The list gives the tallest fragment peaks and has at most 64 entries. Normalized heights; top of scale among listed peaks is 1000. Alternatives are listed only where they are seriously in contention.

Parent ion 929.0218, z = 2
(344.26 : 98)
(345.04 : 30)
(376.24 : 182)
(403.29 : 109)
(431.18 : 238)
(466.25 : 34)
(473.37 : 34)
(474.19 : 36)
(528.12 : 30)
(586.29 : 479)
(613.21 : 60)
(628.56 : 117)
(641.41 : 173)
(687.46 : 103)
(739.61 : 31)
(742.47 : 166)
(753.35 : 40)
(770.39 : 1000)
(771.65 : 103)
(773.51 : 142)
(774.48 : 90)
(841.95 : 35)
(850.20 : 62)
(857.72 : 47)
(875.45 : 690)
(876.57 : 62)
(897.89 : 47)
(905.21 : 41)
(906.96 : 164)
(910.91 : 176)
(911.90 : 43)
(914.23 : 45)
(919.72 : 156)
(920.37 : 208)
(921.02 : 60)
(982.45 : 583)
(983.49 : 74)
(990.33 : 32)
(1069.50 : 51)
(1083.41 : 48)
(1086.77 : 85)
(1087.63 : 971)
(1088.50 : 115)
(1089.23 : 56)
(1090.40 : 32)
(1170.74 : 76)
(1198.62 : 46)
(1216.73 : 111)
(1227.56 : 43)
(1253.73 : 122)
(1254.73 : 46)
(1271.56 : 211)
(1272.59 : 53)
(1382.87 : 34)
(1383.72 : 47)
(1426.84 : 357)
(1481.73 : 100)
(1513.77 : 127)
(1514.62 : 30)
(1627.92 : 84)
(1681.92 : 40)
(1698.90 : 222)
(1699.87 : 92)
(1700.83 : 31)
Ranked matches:
#1 [+229.1629]-NSPLEPDTSTPLK[+229.1629] (firm, 99%)
Calculated monoisotopic mass: 1856.0297 Da
Precursor error: -0.3 ppm
Explained intensity: 73%
Bond coverage: 10 of 12
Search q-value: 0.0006
Precursor neutral mass: 1856.029 Da
Order taken from the database: P6-D7, P11-L12
Fragment matches:
344.26,b1
376.24,y1
403.29,a2
431.18,b2
528.12,b3
586.29,y3
613.21,a4
641.41,b4
687.46,y4
742.47,a5
753.35,b5-NH3
770.39,b5
774.48,y5
875.45,y6
876.57,y6 iso1
982.45,b7
983.49,b7 iso1
1069.50,y8-H2O
1083.41,b8
1087.63,y8
1088.50,y8 iso1
1170.74,b9
1198.62,y9-H2O
1216.73,y9
1253.73,b10-H2O
1254.73,b10-H2O iso1
1271.56,b10
1272.59,b10 iso1
1426.84,y11
1481.73,b12
1513.77,y12
1514.62,y12 iso1

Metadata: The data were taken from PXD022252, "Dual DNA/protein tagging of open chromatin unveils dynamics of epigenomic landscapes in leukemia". Sampled organism(s): Homo sapiens. The digestion used trypsin. The instrument in this experiment was LTQ Orbitrap; ions were fragmented by CID. Fragment m/z values are accurate only to about 0.5.